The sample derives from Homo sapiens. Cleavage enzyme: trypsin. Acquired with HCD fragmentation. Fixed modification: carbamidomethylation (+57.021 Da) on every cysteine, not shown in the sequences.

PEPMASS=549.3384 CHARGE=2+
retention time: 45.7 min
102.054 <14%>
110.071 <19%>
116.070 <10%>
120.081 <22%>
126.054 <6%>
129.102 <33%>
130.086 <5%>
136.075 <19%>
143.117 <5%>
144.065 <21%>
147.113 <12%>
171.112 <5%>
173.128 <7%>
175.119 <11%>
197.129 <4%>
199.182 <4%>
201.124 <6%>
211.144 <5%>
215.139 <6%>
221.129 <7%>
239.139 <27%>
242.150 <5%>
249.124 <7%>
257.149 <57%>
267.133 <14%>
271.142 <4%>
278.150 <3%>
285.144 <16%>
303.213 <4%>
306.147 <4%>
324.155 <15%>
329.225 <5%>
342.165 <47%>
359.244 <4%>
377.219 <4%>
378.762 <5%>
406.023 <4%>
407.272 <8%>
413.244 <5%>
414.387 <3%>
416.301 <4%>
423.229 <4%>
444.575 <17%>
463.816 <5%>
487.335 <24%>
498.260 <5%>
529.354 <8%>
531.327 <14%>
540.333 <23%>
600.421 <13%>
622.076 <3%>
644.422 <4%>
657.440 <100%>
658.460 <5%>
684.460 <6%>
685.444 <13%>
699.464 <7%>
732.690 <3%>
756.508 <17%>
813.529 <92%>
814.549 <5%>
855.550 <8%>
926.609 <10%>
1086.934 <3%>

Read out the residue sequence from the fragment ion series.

For precursor m/z 549.3384 and charge 2+: neutral mass 1096.662 Da.

y-ion ladder, read starting at the C-terminus, from H2O plus a proton (19.018):
y1 147.113: +128.095 = K
y2 303.213: +156.100 = R
y3 416.301: +113.088 = L/I
y4 487.335: +71.034 = A
y5 600.421: +113.086 = L/I
y6 657.440: +57.019 = G
y7 756.508: +99.068 = V
y8 813.529: +57.021 = G
y9 926.609: +113.080 = L/I
Gap between the last y ion and the whole peptide (MH+): 171.06 = a mass that would fit G + N

b ions: N-terminus first, starting mass one proton (1.007):
b2 285.144: +284.137 = a mass that would fit F + H
b3 342.165: +57.021 = G
b(n) 498.260: +156.095 = a mass that would fit R, or G + V

Combined: [gap 171.06]LGVGLALRK. These steps give only the mass of each gap. L = Leu or Ile.

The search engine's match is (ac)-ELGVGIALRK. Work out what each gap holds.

171.06 Da is (ac)-E, whose residues add up to 171.053.
Calculated mass 1096.660 Da; observed 1096.662 Da.

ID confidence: confident, 99%
What each peak is: Imm-E 102.054, y1-H2O 129.102, y1-NH3 130.086, LG-CO internal 143.117, a1 144.065, y1 147.113, LG internal 171.112, GIA internal 242.150, a2 257.149, b2-H2O 267.133, b2 285.144, y2 303.213, b3-H2O 324.155, y6^2 329.225, b3 342.165, y7^2 378.762, y8^2 407.272, y3 416.301, b4-H2O 423.229, y9^2 463.816, y4 487.335, b5 498.260, prec-H2O^2 540.333, y5 600.421, y6 657.440, y7 756.508, y8 813.529, y9 926.609